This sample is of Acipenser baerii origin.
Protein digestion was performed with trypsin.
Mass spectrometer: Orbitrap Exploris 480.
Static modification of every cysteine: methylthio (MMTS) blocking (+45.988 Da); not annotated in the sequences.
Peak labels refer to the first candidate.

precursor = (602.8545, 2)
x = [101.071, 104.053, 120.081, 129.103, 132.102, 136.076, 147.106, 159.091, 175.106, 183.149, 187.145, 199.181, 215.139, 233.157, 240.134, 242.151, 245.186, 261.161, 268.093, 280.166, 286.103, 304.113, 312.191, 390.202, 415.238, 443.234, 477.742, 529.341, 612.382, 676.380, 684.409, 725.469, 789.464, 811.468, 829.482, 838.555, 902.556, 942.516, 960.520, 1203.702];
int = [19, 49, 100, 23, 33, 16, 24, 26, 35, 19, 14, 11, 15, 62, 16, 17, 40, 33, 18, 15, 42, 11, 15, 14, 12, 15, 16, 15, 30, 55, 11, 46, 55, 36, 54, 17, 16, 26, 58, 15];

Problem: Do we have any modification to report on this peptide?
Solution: Nope.

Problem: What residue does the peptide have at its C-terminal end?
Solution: L/I, leucine or isoleucine.

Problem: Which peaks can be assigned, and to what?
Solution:
immonium M 104.05
immonium F 120.08
y(1) 132.10
y(2) 245.19
b(2) 261.16
PIT internal 312.19
b(3) 390.20
PITM internal 443.23
b(7)-H2O 811.47
b(7) 829.48
b(8)-H2O 942.52
b(8) 960.52

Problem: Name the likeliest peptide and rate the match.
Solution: FLEKPITMLL
Assignment confidence: very high
Also possible: none close

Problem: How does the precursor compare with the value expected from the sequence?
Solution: Theoretical m/z 602.8541; mass error +0.6 ppm.

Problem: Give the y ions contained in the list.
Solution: y1 and y2.

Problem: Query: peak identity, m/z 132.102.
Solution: Assignment for m/z 132.102: y(1), i.e. the last residue (L), charge 1+.